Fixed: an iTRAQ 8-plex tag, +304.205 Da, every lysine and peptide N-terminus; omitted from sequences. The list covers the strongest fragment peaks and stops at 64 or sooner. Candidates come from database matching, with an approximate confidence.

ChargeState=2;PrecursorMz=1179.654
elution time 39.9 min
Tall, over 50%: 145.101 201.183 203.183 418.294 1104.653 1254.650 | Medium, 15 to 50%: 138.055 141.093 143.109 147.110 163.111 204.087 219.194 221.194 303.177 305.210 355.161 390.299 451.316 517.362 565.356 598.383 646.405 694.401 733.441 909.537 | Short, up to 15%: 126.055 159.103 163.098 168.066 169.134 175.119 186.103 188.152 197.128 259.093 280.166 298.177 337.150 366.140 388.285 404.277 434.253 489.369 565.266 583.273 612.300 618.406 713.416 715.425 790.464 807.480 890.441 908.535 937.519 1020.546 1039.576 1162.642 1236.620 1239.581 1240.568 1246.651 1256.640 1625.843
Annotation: 451.316 -> y1+ +K | 565.356 -> y2+ +N | 694.401 -> y3+ +E | 807.480 -> y4+ +I | 908.535 -> y5+ +T | 1104.653 -> y7+ +PV | 1625.843 -> y12+ | 418.294 -> b1+ +L | 517.362 -> b2+ +V | 646.405 -> b3+ +E | 733.441 -> b4+ +S | 790.464 -> b5+ +G | 937.519 -> b6+ +F | 1254.650 -> b9+ +TTD | 715.425 -> b4-H2O+ | 1020.546 -> b7-H2O+ | 1236.620 -> b9-H2O+ | 390.299 -> a1+ | 489.369 -> a2+ | 618.406 -> a3+ | 280.166 -> internal-PVT-H2O | 298.177 -> internal-PVT | 305.210 -> tag ion | 909.537 -> y5+ M+1
Ranked matches: {"LVESGFTTDPVTIENK": "almost certain, 99%"}
Modifications: only the fixed ones
Elemental formula: C91[13C]14H172N24[15N]2O34
Neutral mass: 2357.293 Da
Stretches of unproven order: T7-D9, P10-V11

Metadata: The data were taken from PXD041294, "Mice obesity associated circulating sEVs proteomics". Sample details: organism: Mus musculus; strain: C57BL/6; material: circulating small extracellular vesicles from blood; extract: ultracentrifugation-purified small extracellular vesicles, tryptic peptides; diet: control diet and high fat diet samples mixed (iTRAQ). Enzymatic digestion was performed using trypsin. Data acquired on Q Exactive.